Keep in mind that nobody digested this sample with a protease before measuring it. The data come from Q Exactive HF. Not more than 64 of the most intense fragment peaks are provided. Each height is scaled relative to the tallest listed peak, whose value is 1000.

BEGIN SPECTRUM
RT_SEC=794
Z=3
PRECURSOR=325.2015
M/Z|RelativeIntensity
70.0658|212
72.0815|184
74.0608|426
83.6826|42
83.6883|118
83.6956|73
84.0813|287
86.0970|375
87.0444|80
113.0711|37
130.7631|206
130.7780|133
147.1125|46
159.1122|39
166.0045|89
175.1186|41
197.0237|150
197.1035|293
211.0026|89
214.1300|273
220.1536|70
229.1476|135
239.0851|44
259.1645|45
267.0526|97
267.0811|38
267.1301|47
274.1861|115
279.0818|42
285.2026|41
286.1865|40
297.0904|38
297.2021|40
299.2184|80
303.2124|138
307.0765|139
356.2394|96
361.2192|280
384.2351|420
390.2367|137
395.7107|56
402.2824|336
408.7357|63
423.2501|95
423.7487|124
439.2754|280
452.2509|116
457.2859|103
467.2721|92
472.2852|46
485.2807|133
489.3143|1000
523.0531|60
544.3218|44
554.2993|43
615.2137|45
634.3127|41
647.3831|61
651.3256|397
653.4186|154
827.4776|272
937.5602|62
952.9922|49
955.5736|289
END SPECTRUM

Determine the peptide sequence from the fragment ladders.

The 3+ precursor ion, m/z 325.2015, has neutral mass 972.583 Da.

y ladder from the C-terminus, baseline water + proton = 19.018:
y1 147.1125: +128.0947 = K
y2 303.2124: +156.0999 = R
y3 402.2824: +99.0700 = V
y4 489.3143: +87.0319 = S
y6 647.3831: +158.0688 = a gap that fits A + S, or G + T (order open)
Mass difference, last y ion to MH+: 326.21 = a gap, not read here

b series | from N-terminus | start H+ (1.007):
b2 214.1300: +213.1227 = a gap that fits G + R, or N + V (order open)
b4 384.2351: +170.1051 = a gap that fits A + V, or G + L/I (order open)
b5 485.2807: +101.0456 = T
b? 827.4776: +342.1969 = a gap that fits R + W (order open)
Gap between the last b ion and the whole peptide (MH+, less water): 128.10 = K

b 214.1300 plus y 647.3831 differs from the neutral mass plus two protons by 113.08 = L/I
b 384.2351 plus y 647.3831 differs from the neutral mass plus two protons by 57.02 = G

Partial sequence: (213.1227 Da)LGTSVRK. Read L as L or I.

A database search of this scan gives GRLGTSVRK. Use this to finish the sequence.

213.1227 Da is GR, whose residues add up to 213.123.
Peptide mass: 972.583 Da (calculated).

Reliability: firm
Peaks accounted for: y4 489.3143, y1 2+ 74.0608, b4 384.2351, immonium L/I 86.0970, y3 402.2824, b2-NH3 197.1035, immonium K-NH3 84.0813, b2 214.1300, b8 827.4776, immonium V 72.0815, y2 303.2124, b5 485.2807, a5 457.2859, a4 356.2394, b5-H2O 467.2721, a3 299.2184, y6 647.3831, y4-NH3 472.2852, y1 147.1125, b6-H2O 554.2993, y2-H2O 285.2026, y2-NH3 286.1865